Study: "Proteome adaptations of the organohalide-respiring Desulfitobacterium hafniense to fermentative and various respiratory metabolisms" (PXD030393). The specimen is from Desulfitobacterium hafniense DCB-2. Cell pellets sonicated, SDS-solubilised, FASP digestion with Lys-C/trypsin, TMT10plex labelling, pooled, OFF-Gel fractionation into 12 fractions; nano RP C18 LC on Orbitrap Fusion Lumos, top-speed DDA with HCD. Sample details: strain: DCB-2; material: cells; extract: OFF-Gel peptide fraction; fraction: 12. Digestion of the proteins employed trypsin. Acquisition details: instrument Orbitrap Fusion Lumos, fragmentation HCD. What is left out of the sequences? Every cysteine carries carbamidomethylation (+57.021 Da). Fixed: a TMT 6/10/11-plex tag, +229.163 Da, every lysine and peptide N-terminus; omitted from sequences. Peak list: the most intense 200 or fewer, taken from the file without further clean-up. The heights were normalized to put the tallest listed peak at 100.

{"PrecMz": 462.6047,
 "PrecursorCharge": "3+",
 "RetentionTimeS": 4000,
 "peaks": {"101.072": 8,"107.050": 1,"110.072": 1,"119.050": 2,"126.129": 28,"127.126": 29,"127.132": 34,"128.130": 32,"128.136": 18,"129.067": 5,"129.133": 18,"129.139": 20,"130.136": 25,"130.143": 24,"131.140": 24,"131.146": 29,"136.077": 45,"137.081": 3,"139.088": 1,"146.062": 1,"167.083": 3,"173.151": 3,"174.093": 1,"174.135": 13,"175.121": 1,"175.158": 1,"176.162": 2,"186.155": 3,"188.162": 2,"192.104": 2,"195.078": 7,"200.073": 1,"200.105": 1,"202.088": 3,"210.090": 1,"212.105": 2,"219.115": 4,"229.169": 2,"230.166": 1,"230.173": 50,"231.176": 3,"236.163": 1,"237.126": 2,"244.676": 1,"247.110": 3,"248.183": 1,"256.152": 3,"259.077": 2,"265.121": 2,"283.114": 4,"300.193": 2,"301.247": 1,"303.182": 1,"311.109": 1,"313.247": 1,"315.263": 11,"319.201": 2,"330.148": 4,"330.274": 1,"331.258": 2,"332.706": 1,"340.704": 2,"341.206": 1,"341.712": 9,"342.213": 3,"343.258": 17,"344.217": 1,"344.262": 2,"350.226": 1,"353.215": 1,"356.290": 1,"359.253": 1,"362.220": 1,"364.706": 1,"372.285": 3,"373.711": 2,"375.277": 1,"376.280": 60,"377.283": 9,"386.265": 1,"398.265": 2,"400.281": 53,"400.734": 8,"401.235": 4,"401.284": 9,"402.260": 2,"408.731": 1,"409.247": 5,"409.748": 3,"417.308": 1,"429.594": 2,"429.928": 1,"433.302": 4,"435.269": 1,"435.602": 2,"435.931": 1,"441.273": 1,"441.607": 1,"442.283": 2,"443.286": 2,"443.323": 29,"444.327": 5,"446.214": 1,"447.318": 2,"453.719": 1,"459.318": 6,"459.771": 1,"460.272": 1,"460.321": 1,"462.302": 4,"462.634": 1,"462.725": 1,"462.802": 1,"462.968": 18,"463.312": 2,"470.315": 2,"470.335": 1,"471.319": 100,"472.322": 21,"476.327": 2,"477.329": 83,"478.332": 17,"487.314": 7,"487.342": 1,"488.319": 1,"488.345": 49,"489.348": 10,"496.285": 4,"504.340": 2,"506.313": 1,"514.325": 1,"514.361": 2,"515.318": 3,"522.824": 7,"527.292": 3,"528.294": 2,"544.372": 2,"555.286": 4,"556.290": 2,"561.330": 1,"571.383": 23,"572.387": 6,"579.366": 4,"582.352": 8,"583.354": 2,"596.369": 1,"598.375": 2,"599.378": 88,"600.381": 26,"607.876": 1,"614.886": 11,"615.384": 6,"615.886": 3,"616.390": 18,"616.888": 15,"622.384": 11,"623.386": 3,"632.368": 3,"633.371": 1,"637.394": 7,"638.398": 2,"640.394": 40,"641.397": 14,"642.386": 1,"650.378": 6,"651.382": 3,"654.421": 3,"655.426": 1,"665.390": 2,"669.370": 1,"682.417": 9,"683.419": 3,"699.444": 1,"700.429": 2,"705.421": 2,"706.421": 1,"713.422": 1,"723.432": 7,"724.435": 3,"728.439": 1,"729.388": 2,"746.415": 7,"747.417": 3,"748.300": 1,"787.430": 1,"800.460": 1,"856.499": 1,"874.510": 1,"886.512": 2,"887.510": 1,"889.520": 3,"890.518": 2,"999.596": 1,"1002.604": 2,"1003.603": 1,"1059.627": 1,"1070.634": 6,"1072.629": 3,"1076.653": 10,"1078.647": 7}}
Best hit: LGAQM(ox)YTK
Confidence in the match: confident, 99%
Elemental formula: C56[13C]8H106N12[15N]2O17S
Theoretical neutral mass: 1384.7790 Da
Intensity explained: 72%
Protein match: Large ribosomal subunit protein uL13 (rplM, B8FW04)
Residues the ladder does not order: none
Explained peaks: [(101.072, "imm Q"), (126.129, "tag reporter"), (127.126, "tag reporter"), (127.132, "tag reporter"), (128.130, "tag reporter"), (128.136, "tag reporter"), (129.067, "internal GA"), (129.133, "tag reporter"), (129.139, "tag reporter"), (130.136, "tag reporter"), (130.143, "tag reporter"), (131.140, "tag reporter"), (131.146, "tag reporter"), (136.077, "imm Y"), (137.081, "imm Y isotope"), (200.105, "internal AQ"), (230.166, "y2-H2O 2+"), (230.173, "tag ion"), (231.176, "tag ion isotope"), (237.126, "internal YT-CO"), (247.110, "internal YT-H2O"), (265.121, "internal YT"), (283.114, "internal M(ox)Y-CO"), (311.109, "internal M(ox)Y"), (315.263, "a1"), (343.258, "b1"), (344.262, "b1 isotope"), (359.253, "y1-NH3"), (372.285, "a2"), (376.280, "y1"), (377.283, "y1 isotope"), (400.281, "b2"), (401.284, "b2 isotope"), (441.273, "parent-CH4SO 3+"), (441.607, "parent-CH4SO 3+ isotope"), (443.323, "a3"), (444.327, "a3 isotope"), (459.318, "y2-H2O"), (460.321, "y2-H2O isotope"), (471.319, "b3"), (472.322, "b3 isotope"), (477.329, "y2"), (478.332, "y2 isotope"), (571.383, "a4"), (572.387, "a4 isotope"), (582.352, "b4-NH3"), (583.354, "b4-NH3 isotope"), (599.378, "b4"), (600.381, "b4 isotope"), (622.384, "y3-H2O"), (623.386, "y3-H2O isotope"), (640.394, "y3"), (641.397, "y3 isotope"), (682.417, "b5-CH4SO"), (683.419, "b5-CH4SO isotope"), (723.432, "y4-CH4SO"), (724.435, "y4-CH4SO isotope"), (729.388, "b5-NH3"), (746.415, "b5"), (747.417, "b5 isotope"), (787.430, "y4")]